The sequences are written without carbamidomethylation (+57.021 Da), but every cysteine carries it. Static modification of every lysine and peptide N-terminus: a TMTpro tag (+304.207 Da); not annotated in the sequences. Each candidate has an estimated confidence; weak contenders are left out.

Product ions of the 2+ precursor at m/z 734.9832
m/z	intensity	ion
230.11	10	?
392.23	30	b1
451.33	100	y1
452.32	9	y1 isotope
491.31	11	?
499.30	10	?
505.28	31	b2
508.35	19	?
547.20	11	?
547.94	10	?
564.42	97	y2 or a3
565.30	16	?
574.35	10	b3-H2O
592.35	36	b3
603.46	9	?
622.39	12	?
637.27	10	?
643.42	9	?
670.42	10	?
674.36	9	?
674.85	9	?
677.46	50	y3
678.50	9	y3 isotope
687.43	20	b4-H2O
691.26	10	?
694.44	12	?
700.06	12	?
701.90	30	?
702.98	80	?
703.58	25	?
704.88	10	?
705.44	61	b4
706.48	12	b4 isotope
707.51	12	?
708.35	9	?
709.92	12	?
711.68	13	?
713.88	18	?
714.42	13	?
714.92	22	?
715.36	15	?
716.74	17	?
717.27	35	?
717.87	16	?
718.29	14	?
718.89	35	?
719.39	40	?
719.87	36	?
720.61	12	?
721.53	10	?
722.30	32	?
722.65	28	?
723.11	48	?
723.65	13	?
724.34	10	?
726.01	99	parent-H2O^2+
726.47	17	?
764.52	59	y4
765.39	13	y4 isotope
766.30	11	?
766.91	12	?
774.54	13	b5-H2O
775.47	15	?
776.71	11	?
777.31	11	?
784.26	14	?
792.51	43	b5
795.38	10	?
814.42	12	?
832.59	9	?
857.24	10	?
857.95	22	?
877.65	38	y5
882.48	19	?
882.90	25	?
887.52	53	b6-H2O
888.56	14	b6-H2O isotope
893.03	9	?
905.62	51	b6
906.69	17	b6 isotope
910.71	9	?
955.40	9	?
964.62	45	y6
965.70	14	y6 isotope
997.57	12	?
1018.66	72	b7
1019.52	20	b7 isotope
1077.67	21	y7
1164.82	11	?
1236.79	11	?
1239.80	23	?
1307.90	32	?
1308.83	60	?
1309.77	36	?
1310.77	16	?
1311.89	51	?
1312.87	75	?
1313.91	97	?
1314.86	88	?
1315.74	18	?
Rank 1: SLSLSILK (very high, 98%)
Mods: only the fixed ones
Elemental formula: C55[13C]14H123N11[15N]4O18
Theoretical neutral mass: 1467.9522 Da
Precursor mass error: -0.2 ppm
Explained intensity: 40%
Bonds covered: 7 of 7
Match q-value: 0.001
Source protein: Nucleolar MIF4G domain-containing protein 1 (NOM1, Q5C9Z4)
Location: 759-766
Stretches of unproven order: none

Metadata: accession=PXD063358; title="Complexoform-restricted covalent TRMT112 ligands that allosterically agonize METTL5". The sample comes from Homo sapiens. Recorded for this sample: strain: Ramos; material: cells; extract: streptavidin enrichment of probe-labelled proteins (protein-directed ABPP); method: TMT multiplex, MS3, Orbitrap; multiplexed conditions: DMSO or competitors FWG-1A, FWG-1B, FWG-2A, FWG-2B (50 µM, 3 h) followed by alkyne probes FWG-3A, FWG-3B, FWG-4A, FWG-4B (10 µM, 1 h); fraction: 01. The peptides come from proteins digested with trypsin. Method used for fragmentation: CID. MS2 resolution: low (0.5 m/z tolerance).